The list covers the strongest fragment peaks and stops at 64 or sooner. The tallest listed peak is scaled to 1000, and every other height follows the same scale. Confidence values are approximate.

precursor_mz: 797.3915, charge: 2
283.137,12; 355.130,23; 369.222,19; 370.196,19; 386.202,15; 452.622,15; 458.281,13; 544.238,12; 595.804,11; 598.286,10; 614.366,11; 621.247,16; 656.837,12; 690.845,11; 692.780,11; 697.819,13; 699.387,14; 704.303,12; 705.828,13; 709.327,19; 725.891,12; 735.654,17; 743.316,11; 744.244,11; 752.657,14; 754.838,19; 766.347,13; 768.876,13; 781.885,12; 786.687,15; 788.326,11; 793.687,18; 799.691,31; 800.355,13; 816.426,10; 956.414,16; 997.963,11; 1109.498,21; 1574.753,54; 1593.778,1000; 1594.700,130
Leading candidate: GKEAVKDMAESVSDK
Chance of being right: 60%
Alternatives: none of these [40%]
Peak assignments: 1109.498 y10+, 768.876 y14++, 386.202 b4+, 1593.778 precursor+

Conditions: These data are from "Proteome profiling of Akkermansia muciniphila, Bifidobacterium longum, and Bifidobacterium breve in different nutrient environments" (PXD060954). The material is from Akkermansia muciniphila ATCC BAA-835. The sample: strain: ATCC BAA-835; treatment: monoculture; medium: BHI base medium; material: cell pellet; time: 24 h. Digestion was done with trypsin. Tandem mass spectra were obtained on timsTOF Pro.